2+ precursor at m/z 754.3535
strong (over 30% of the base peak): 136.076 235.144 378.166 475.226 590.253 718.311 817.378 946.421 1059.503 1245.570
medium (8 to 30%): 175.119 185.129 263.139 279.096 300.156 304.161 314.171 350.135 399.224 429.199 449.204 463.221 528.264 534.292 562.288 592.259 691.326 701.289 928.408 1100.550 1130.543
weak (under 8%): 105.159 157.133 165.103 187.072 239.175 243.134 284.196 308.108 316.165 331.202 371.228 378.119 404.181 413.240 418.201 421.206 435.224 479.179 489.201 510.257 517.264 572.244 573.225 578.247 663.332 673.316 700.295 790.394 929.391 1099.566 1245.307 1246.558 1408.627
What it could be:
* VYDALEVQN[Deamidated]GNER [secure]
PTMs: deamidation on N9
Chemical formula: C63H98N18O25
Theoretical neutral mass: 1506.6951 Da
Matched intensity: 90%
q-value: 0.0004
Source protein: ATP synthase subunit beta (atpD, P0ABB6)
Location: 26-38
Taxon: Escherichia coli
Observed mass: 1506.692 Da
Fragment assignments: 946.421: y8; 817.378: y7; 718.311: y6; 235.144: a2; 475.226: y4; 378.166: b3; 136.076: imm Y; 1245.570: y11; 590.253: y5; 1059.503: y9; 350.135: internal YDA; 1130.543: y10; 263.139: b2; 304.161: y2; 449.204: b4; 300.156: internal DAL; 175.119: y1; 701.289: y6-NH3; 691.326: b6; 279.096: internal YD; 463.221: internal YDAL; 429.199: internal DALE; 534.292: a5; 928.408: y8-H2O; 562.288: b5; 185.129: internal AL; 314.171: internal ALE; 421.206: a4; 418.201: y3; 700.295: y6-H2O; 929.391: y8-NH3; 413.240: internal ALEV; 1408.627: y12; 663.332: a6; 243.134: internal LE; 573.225: y5-NH3; 187.072: internal DA; 157.133: internal AL-CO; 673.316: b6-H2O; 790.394: b7; 572.244: y5-H2O

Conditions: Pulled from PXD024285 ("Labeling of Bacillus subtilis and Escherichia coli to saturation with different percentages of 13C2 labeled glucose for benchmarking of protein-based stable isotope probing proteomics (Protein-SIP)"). Species in the dataset: Escherichia coli and Bacillus subtilis subsp. subtilis 6051-HGW. Sample details: strain: K12; material: cells; medium: M9 minimal medium with glucose; treatment: glucose-2-13C labeling; dose: 0% 13C2 glucose (natural abundance). Proteolysis: trypsin. Precursors were fragmented using HCD; instrument: Q Exactive Plus.